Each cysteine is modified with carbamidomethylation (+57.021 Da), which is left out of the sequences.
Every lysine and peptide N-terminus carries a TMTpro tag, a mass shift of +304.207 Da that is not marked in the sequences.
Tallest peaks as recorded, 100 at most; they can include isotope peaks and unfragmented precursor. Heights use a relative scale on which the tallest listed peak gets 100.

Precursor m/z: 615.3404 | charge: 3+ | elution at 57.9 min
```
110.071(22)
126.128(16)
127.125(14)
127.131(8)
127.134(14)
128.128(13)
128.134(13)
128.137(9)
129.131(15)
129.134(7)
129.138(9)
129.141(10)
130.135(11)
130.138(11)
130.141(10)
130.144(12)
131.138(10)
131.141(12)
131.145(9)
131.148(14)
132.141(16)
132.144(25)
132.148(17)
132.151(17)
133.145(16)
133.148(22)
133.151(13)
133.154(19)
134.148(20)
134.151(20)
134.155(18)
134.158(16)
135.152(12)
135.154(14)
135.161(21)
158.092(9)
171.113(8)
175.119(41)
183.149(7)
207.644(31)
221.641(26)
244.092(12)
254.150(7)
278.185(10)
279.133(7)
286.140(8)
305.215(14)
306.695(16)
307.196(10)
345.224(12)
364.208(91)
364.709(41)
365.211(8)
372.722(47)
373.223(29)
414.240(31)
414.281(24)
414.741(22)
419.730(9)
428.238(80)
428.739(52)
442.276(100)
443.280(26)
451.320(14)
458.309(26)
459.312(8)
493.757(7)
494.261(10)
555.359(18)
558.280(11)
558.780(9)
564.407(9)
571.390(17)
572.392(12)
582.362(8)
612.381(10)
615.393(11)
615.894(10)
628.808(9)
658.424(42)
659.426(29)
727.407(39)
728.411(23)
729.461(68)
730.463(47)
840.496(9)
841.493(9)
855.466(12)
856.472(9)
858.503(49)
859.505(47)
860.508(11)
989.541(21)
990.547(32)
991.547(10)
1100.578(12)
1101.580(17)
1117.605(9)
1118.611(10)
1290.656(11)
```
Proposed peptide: HLGDQMEASLLAVR (prob. 99%)
Theoretical neutral mass: 1842.9947 Da
Error: +2.6 ppm
Bond coverage: 12 of 13
From protein: FYVE and coiled-coil domain-containing protein 1 (FYCO1, Q9BQS8)
Taxon: Homo sapiens
Precursor neutral mass: 1842.999 Da
Residues whose order the peaks leave open: A12-V13
Peak identities:
| m/z | ion |
|---|---|
| 110.071 | imm. H |
| 126.128 | reporter ion |
| 127.125 | reporter ion |
| 127.131 | reporter ion |
| 127.134 | reporter ion |
| 128.128 | reporter ion |
| 128.134 | reporter ion |
| 128.137 | reporter ion |
| 129.131 | reporter ion |
| 129.134 | reporter ion |
| 129.138 | reporter ion |
| 129.141 | reporter ion |
| 130.135 | reporter ion |
| 130.138 | reporter ion |
| 130.141 | reporter ion |
| 130.144 | reporter ion |
| 131.138 | reporter ion |
| 131.141 | reporter ion |
| 131.145 | reporter ion |
| 131.148 | reporter ion |
| 132.141 | reporter ion |
| 132.144 | reporter ion |
| 132.148 | reporter ion |
| 132.151 | reporter ion |
| 133.145 | reporter ion |
| 133.148 | reporter ion |
| 133.151 | reporter ion |
| 133.154 | reporter ion |
| 134.148 | reporter ion |
| 134.151 | reporter ion |
| 134.155 | reporter ion |
| 134.158 | reporter ion |
| 135.152 | reporter ion |
| 135.154 | reporter ion |
| 135.161 | reporter ion |
| 158.092 | y1-NH3 |
| 171.113 | internal LG |
| 175.119 | y1 |
| 221.641 | b1 2+ |
| 244.092 | internal DQ |
| 278.185 | b2 2+ |
| 286.140 | internal LGD |
| 305.215 | intact tag |
| 306.695 | b3 2+ |
| 307.196 | b3 2+ iso1 |
| 345.224 | y3 |
| 364.208 | b4 2+ |
| 364.709 | b4 2+ iso1 |
| 365.211 | b4 2+ iso2 |
| 414.281 | a1 |
| 419.730 | b5-NH3 2+ |
| 428.238 | b5 2+ |
| 428.739 | b5 2+ iso1 |
| 442.276 | b1 |
| 443.280 | b1 iso1 |
| 458.309 | y4 |
| 459.312 | y4 iso1 |
| 493.757 | b6 2+ |
| 555.359 | b2 |
| 558.280 | b7 2+ |
| 558.780 | b7 2+ iso1 |
| 571.390 | y5 |
| 572.392 | y5 iso1 |
| 612.381 | b3 |
| 628.808 | b9-NH3 2+ |
| 658.424 | y6 |
| 659.426 | y6 iso1 |
| 727.407 | b4 |
| 728.411 | b4 iso1 |
| 729.461 | y7 |
| 730.463 | y7 iso1 |
| 840.496 | y8-H2O |
| 841.493 | y8-H2O iso1 |
| 855.466 | b5 |
| 856.472 | b5 iso1 |
| 858.503 | y8 |
| 859.505 | y8 iso1 |
| 860.508 | y8 iso2 |
| 989.541 | y9 |
| 1100.578 | y10-NH3 |
| 1117.605 | y10 |
| 1118.611 | y10 iso1 |

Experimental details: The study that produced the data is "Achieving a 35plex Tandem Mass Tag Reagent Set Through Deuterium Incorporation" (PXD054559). The sample was sourced from Homo sapiens. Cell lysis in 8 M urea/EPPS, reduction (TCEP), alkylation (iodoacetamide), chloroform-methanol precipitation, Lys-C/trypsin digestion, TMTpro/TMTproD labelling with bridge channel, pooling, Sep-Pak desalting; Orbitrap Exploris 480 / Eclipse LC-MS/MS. The sample: material: cells. Digestion protease: trypsin. The fragments were produced by HCD.